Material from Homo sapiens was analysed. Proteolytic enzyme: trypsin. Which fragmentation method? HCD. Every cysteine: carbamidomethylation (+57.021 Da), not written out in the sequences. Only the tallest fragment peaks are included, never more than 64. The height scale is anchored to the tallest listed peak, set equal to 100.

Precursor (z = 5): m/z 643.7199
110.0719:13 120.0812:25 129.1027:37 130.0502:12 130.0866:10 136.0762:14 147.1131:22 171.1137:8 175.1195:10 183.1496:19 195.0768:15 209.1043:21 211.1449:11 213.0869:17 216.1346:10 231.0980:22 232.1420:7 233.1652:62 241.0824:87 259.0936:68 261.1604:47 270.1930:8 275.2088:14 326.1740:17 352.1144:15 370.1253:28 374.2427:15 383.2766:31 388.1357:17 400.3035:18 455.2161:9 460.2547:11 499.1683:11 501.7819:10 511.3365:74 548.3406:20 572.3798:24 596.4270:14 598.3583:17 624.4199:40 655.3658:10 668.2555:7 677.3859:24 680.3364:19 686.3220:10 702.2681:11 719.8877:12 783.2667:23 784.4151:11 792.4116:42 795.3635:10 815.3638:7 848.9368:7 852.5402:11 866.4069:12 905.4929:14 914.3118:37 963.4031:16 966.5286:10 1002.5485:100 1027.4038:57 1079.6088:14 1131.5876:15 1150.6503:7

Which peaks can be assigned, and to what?
y1 at 147.1131; y2 at 275.2088; y5 at 548.3406; y6 at 677.3859; y7 at 792.4116; y8 at 905.4929; y9 at 1002.5485; y9++ at 501.7819; y10 at 1131.5876; b2 at 270.1930; b3 at 383.2766; b4 at 511.3365; b5 at 624.4199; b7 at 852.5402; b11++ at 655.3658; b12++ at 719.8877; b13++ at 784.4151; b14++ at 848.9368; y1-H2O at 129.1027; y1-NH3 at 130.0866; a5 at 596.4270; internal PLD at 326.1740; internal EEE-H2O at 370.1253; internal EEE at 388.1357; internal EPLD at 455.2161

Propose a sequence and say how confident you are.
RLLQIIDRDGEEEEEEEEPLDESSVKK
Match confidence: secure

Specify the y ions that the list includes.
y1, y2, y5, y6, y7, y8, y9 and y10.

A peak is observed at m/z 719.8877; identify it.
At m/z 719.8877 the ion is b12++, which denotes the first 12 residues (RLLQIIDRDGEE), charge 2+.